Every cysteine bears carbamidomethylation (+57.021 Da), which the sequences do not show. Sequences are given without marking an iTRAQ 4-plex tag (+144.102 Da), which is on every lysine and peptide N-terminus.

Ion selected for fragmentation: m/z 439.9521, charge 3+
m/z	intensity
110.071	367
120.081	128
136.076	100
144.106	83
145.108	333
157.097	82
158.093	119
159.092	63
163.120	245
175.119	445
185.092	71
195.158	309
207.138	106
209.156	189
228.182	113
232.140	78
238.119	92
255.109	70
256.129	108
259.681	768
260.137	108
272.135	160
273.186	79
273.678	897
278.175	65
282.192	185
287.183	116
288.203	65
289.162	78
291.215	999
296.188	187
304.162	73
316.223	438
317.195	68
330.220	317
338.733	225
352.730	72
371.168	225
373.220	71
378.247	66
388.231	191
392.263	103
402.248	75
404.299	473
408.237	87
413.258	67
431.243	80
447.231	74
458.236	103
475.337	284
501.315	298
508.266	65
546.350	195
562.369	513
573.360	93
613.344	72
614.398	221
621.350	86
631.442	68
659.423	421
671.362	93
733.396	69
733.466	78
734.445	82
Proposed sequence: KELPSALK (0.95)
Modifications: only the fixed ones
Theoretical neutral mass: 1316.8393 Da
Mass error: -3.7 ppm
Backbone bonds with an ion: 7 of 7
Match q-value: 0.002
From protein: Annexin A2 (Anxa2, P07356)
Location: 81-88
Taxon: Mus musculus
Neutral mass: 1316.834 Da
Order not fixed by the main ion series: none
Annotation: 291.215 y1, 404.299 y2, 475.337 y3, 562.369 y4, 209.156 b1²⁺, 546.350 b2, 273.678 b2²⁺, 330.220 b3²⁺, 378.247 y6-NH3²⁺, 413.258 b5-H2O²⁺, 631.442 a3, 659.423 prec²⁺, 238.119 internal PSA-H2O, 256.129 internal PSA, 145.108 whole tag

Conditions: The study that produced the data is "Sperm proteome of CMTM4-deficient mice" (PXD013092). Species: Mus musculus. Sample conditions: material: sperm; itraq mix: Cmtm4 knockout and wild type. The peptides result from digestion with trypsin. Which instrument? Q Exactive.